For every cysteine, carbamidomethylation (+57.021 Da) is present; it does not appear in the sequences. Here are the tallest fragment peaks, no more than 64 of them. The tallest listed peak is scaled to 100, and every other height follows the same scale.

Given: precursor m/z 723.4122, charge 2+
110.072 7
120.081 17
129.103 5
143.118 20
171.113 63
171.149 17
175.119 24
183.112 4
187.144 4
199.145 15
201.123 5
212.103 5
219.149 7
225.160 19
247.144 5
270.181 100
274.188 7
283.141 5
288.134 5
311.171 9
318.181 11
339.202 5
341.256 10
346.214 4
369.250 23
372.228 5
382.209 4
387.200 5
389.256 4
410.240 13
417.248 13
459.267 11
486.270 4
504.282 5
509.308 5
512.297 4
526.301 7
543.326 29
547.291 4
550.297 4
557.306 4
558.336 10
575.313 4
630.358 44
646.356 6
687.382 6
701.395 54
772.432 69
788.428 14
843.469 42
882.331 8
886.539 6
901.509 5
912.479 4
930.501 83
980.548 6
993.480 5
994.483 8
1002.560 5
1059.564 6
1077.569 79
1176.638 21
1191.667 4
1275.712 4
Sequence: AVVVFSAAASPATVR
ID confidence: 0.99
Modified residues: none
Formula: C65H108N18O19
Calculated monoisotopic mass: 1444.8038 Da
Error: +4.2 ppm
Intensity explained: 75%
Cleavages seen: 11 of 14
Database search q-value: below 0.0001
Taxon: Frankia alni
Precursor neutral mass: 1444.810 Da
Stretches of unproven order: A1-V2, P11-T13
Fragment annotation:
175.119 → y1
274.188 → y2
543.326 → y5
630.358 → y6
701.395 → y7
772.432 → y8
843.469 → y9
930.501 → y10
1077.569 → y11
1176.638 → y12
1275.712 → y13
171.113 → b2
270.181 → b3
369.250 → b4
526.301 → y5-NH3
1059.564 → y11-H2O
143.118 → a2
341.256 → a4
171.149 → int. VV-CO
183.112 → int. TV-H2O
199.145 → int. VV
201.123 → int. TV
219.149 → int. VF-CO
247.144 → int. VF
346.214 → int. VVF
120.081 → imm(F)

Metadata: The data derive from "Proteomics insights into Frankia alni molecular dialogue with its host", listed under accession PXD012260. Derived from Frankia alni ACN14a. Experimental condition: strain: ACN14a. Digested with trypsin. Instrument: Q Exactive.